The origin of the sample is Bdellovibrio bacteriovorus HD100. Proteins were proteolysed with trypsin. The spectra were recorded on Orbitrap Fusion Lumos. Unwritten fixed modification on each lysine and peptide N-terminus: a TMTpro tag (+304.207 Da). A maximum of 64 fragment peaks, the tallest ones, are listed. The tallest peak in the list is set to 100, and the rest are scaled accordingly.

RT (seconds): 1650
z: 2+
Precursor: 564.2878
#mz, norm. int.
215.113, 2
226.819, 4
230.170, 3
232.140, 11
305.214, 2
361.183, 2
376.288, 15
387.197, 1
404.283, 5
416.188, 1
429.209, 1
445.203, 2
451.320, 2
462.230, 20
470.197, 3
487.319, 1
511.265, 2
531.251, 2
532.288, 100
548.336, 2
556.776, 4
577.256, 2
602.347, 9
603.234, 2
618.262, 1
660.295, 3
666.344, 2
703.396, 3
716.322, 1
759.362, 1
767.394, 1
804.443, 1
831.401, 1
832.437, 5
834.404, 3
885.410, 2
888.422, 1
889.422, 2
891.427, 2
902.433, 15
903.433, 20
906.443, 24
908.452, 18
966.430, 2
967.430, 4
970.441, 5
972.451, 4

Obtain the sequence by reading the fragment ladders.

Precursor neutral mass is 1126.561 Da (m/z 564.2878, charge state 2+).

We read the y series from the C-terminus, starting from water plus a proton (19.018):
y2 232.140: +213.122 = a gap that could be G + R, or N + V
y3 361.183: +129.043 = E
y4 462.230: +101.047 = T
y5 577.256: +115.026 = D
Step from the last y ion to MH+: 550.31 = a gap that could be M(+15.99) + V, after taking off the terminal +304.21

b ladder as read from the N-terminus, with a proton (1.007) as the base:
b1 404.283: +403.276 = V with the terminal +304.21
b3 666.344: +262.061 = a gap that could be D + M(+15.99), or M + M
b4 767.394: +101.050 = T
The whole peptide (MH+ - H2O) lies 342.16 above the last b ion, matching a gap that could be R + W

Between the cleavages of b 404.283 and y 577.256, by the precursor mass: 147.04 = M(+15.99)

Result: VM(+15.99)DTE[213.122 Da], incomplete where a mass is shown.

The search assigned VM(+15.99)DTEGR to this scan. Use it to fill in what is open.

213.122: GR, 213.123 by calculation
Its calculated mass is 1126.561 Da, and the precursor gives 1126.561.

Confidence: 0.99
Fragment assignments: y(2) at 232.140 | y(3) at 361.183 | y(4) at 462.230 | y(5) at 577.256 | b(1) at 404.283 | b(3) at 666.344 | b(4) at 767.394 | y(2)-NH3 at 215.113 | y(4)-NH3 at 445.203 | y(6)-CH4SO at 660.295 | b(2)-CH4SO at 487.319 | b(3)-CH4SO at 602.347 | b(4)-CH4SO at 703.396 | b(5)-CH4SO at 832.437 | a(1) at 376.288 | parent-CH4SO 2+ at 532.288 | whole tag at 305.214